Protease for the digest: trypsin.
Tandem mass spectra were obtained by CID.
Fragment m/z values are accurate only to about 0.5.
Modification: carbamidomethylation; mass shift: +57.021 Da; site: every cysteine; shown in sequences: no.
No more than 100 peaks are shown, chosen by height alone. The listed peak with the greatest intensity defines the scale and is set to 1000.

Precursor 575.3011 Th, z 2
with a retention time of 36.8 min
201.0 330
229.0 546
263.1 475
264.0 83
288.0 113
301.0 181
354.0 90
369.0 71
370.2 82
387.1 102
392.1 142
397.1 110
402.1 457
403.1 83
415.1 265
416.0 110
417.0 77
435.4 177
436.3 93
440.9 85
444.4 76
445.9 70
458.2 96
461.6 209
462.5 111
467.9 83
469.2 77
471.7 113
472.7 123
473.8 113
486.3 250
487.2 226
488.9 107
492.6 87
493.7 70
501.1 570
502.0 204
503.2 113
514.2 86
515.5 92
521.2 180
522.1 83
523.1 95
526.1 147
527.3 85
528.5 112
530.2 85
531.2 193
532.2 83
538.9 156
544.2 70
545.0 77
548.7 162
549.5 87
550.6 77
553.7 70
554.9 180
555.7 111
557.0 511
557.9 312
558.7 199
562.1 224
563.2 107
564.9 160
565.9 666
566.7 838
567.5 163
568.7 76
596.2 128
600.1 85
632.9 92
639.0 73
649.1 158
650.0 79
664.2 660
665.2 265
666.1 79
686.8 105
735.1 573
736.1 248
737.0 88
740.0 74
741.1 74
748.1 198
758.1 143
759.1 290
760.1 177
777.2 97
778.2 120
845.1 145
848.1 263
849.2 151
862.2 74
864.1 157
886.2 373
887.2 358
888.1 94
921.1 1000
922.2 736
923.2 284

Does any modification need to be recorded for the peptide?
Negative.

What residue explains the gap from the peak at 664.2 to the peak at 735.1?
The step is 70.9; alanine (A) has residue mass 71.0 and matches it.

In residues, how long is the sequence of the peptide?
It contains 10 residues.

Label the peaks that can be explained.
- 201.0: a2
- 229.0: b2
- 288.0: y2
- 387.1: a4
- 397.1: b4-H2O
- 402.1: y3
- 403.1: y3 isotope
- 415.1: b4
- 501.1: y4
- 502.0: y4 isotope
- 565.9: precursor-H2O++
- 649.1: b6
- 650.0: b6 isotope
- 664.2: y5
- 665.2: y5 isotope
- 735.1: y6
- 736.1: y6 isotope
- 748.1: b7
- 862.2: b8
- 864.1: y7
- 921.1: y8
- 922.2: y8 isotope

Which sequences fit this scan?
LDGEAYVNIR - 0.99